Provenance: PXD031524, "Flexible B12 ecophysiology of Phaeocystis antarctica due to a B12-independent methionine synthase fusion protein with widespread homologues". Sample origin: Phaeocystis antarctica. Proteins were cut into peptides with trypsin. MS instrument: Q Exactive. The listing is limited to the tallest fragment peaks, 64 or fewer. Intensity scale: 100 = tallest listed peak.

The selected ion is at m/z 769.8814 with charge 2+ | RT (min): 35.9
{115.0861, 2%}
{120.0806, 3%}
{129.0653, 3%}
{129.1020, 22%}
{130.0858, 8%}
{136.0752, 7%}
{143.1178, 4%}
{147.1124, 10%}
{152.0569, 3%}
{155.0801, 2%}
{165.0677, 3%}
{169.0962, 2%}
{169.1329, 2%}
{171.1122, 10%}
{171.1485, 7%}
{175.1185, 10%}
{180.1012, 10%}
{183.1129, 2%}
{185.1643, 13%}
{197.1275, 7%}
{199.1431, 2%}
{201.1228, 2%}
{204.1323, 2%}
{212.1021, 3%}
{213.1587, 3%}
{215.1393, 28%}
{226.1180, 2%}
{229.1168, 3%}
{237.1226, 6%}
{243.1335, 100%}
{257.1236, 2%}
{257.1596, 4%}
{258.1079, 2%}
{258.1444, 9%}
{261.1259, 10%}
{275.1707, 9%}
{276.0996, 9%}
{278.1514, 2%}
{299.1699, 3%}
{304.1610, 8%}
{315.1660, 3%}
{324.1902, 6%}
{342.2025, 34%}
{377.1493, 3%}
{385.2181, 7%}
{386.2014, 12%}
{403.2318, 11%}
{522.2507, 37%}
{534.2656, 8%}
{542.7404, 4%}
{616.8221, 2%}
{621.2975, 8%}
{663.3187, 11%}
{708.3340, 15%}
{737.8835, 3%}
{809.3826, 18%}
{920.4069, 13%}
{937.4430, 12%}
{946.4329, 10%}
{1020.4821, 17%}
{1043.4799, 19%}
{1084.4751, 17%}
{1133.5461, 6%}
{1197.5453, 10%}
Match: LEVIM[+15.9949]QTSSMQQK
Probability correct: 99%
PTMs: oxidation on M5
Monoisotopic mass: 1537.7480 Da
Error: +0.2 ppm
Share of listed intensity explained: 69%
Observed mass: 1537.748 Da
Labelled peaks:
{115.0861, 2%} [?]
{120.0806, 3%} [?]
{129.0653, 3%} [?]
{129.1020, 22%} [y1-H2O]
{130.0858, 8%} [y1-NH3]
{136.0752, 7%} [?]
{143.1178, 4%} [?]
{147.1124, 10%} [y1]
{152.0569, 3%} [?]
{155.0801, 2%} [?]
{165.0677, 3%} [?]
{169.0962, 2%} [?]
{169.1329, 2%} [?]
{171.1122, 10%} [?]
{171.1485, 7%} [?]
{175.1185, 10%} [?]
{180.1012, 10%} [?]
{183.1129, 2%} [?]
{185.1643, 13%} [int VI-CO]
{197.1275, 7%} [?]
{199.1431, 2%} [?]
{201.1228, 2%} [int EV-CO]
{204.1323, 2%} [?]
{212.1021, 3%} [?]
{213.1587, 3%} [int VI]
{215.1393, 28%} [a2]
{226.1180, 2%} [?]
{229.1168, 3%} [int EV]
{237.1226, 6%} [?]
{243.1335, 100%} [b2]
{257.1236, 2%} [int QQ]
{257.1596, 4%} [y2-H2O]
{258.1079, 2%} [?]
{258.1444, 9%} [y2-NH3]
{261.1259, 10%} [int IM[+15.9949]]
{275.1707, 9%} [y2]
{276.0996, 9%} [int M[+15.9949]Q]
{278.1514, 2%} [?]
{299.1699, 3%} [?]
{304.1610, 8%} [?]
{315.1660, 3%} [?]
{324.1902, 6%} [b3-H2O]
{342.2025, 34%} [b3]
{377.1493, 3%} [int M[+15.9949]QT]
{385.2181, 7%} [y3-H2O]
{386.2014, 12%} [y3-NH3]
{403.2318, 11%} [y3]
{522.2507, 37%} [?]
{534.2656, 8%} [y4]
{542.7404, 4%} [y9++]
{616.8221, 2%} [?]
{621.2975, 8%} [y5]
{663.3187, 11%} [?]
{708.3340, 15%} [y6]
{737.8835, 3%} [parent-CH4SO++]
{809.3826, 18%} [y7]
{920.4069, 13%} [y8-NH3]
{937.4430, 12%} [y8]
{946.4329, 10%} [?]
{1020.4821, 17%} [y9-CH4SO]
{1043.4799, 19%} [?]
{1084.4751, 17%} [y9]
{1133.5461, 6%} [?]
{1197.5453, 10%} [y10]